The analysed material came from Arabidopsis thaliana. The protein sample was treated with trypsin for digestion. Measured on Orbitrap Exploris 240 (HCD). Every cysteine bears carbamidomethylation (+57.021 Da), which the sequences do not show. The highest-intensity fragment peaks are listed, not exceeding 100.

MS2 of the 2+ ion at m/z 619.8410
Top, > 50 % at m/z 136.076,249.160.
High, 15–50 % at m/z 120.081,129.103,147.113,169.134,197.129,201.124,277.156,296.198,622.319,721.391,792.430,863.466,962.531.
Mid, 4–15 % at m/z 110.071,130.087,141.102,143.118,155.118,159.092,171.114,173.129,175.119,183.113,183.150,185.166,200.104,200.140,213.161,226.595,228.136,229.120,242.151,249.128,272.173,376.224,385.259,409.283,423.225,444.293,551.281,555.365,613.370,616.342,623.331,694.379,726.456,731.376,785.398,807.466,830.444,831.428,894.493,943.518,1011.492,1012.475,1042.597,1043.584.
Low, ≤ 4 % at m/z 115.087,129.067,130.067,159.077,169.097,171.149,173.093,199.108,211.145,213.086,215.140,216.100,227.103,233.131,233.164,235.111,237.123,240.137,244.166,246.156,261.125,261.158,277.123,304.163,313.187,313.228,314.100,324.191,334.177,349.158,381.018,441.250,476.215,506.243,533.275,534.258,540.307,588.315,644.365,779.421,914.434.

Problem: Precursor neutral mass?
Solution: Multiplying (m/z − 1.00728) by 2 gives a neutral mass of 1237.667 Da.

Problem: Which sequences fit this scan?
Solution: YIVAAVAQFEK
How sure: very high

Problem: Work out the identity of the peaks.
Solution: 120.081 [imm. F], 129.103 [y1-H2O], 130.087 [y1-NH3], 136.076 [imm. Y], 143.118 [int. VA-CO], 147.113 [y1], 171.114 [int. VA], 185.166 [int. IV-CO], 200.104 [int. AQ], 213.161 [int. IV], 242.151 [int. VAA], 249.160 [a2], 277.156 [b2], 313.187 [int. AAVA], 376.224 [b3], 423.225 [y3], 476.215 [int. AQFE], 533.275 [y4-H2O], 534.258 [y4-NH3], 551.281 [y4], 622.319 [y5], 721.391 [y6], 792.430 [y7], 863.466 [y8], 962.531 [y9]

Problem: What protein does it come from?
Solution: UPF0496 protein At3g28290 (At3g28290, P0DI78), residues 128 to 138; number of other genes with the same peptide: 2.

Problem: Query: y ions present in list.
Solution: y1, y3, y4, y5, y6, y7, y8 and y9.

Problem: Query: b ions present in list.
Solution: b2 and b3.